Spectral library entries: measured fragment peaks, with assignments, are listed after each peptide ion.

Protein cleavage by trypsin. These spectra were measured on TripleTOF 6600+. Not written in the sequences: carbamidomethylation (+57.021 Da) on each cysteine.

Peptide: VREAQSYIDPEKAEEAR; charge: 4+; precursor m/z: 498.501
136.072 : 17, 147.109 : 17,
185.130 : 25, 199.105 : 25,
223.101 : 25, 224.113 : 17,
239.147 : 8 [b(2)-NH3], 239.174 : 17,
251.104 : 17 [int. SY], 270.147 : 8,
270.186 : 8, 284.193 : 33,
355.195 : 25 [int. PEK], 359.197 : 17,
397.273 : 17, 405.203 : 17,
456.249 : 17 [b(4)], 465.238 : 100 [y(8)++],
465.733 : 25 [b(8)-NH3++], 473.284 : 25,
489.253 : 50, 489.740 : 59,
523.246 : 5 [b(9)-NH3++], 584.322 : 51 [b(5)],
600.312 : 92, 646.348 : 25,
654.329 : 33 [b(6)-NH3], 660.810 : 25,
671.350 : 59 [b(6)], 703.368 : 25 [y(6)],
704.349 : 42 [y(12)++], 704.842 : 50,
713.401 : 25, 745.423 : 33,
789.390 : 17, 799.372 : 17,
806.417 : 17 [a(7)], 812.453 : 33,
817.391 : 17 [b(7)-NH3], 832.412 : 9 [y(7)],
832.480 : 25, 834.402 : 42 [b(7)],
1044.487 : 33 [y(9)], 1045.475 : 7 [b(9)-NH3],
1157.584 : 59 [y(10)], 1157.619 : 8
Confidence: confident